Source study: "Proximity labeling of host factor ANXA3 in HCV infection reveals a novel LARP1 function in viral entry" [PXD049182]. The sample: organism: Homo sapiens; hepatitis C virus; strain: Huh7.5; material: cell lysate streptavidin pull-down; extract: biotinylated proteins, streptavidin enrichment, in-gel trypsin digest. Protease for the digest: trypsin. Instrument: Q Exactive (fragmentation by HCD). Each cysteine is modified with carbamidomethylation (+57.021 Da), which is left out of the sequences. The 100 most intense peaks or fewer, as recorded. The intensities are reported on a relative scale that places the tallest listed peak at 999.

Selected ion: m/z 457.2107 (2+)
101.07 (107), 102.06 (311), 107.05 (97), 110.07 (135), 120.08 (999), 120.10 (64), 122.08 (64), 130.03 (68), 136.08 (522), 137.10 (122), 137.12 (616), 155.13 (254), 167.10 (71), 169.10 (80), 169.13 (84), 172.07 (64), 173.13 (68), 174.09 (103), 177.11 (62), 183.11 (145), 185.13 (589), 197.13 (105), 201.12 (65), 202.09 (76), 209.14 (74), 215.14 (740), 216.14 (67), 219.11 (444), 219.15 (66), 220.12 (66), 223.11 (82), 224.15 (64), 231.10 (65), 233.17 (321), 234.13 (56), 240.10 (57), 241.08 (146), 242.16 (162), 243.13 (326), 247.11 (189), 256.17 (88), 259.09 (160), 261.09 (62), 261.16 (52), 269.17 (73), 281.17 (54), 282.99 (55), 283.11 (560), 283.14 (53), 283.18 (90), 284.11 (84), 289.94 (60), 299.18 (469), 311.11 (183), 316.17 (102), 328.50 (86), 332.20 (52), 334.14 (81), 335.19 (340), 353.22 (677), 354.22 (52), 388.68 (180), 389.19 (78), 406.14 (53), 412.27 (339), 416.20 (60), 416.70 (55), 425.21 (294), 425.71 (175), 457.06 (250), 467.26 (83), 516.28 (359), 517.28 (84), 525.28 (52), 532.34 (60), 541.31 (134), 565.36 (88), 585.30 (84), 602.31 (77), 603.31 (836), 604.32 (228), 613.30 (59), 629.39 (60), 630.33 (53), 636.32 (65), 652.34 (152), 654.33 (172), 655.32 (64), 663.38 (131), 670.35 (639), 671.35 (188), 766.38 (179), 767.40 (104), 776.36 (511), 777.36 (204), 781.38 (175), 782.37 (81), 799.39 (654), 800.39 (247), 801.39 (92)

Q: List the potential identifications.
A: M[Oxidation]YSYPAR[Label:13C(6)15N(4)] (confidence 99%)

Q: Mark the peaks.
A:
* 185.13 = y1
* 256.17 = y2
* 353.22 = y3
* 516.28 = y4
* 603.31 = y5
* 766.38 = y6
* 311.11 = b2
* 585.30 = y5-H2O
* 247.11 = b2-CH4SO
* 334.14 = b3-CH4SO
* 283.11 = a2
* 425.21 = precursor-CH4SO++
* 136.08 = imm(Y)
* 284.11 = a2 M+1
* 354.22 = y3 M+1
* 425.71 = precursor-CH4SO++ M+1
* 517.28 = y4 M+1
* 604.32 = y5 M+1

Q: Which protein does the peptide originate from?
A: Heterogeneous nuclear ribonucleoproteins C1/C2 (HNRNPC, P07910, Homo sapiens), residues 136 to 142.

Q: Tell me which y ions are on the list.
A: y1, y2, y3, y4, y5 and y6.

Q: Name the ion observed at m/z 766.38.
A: m/z 766.38 is due to y6, that is, the last 6 residues (YSYPAR), charge 1+.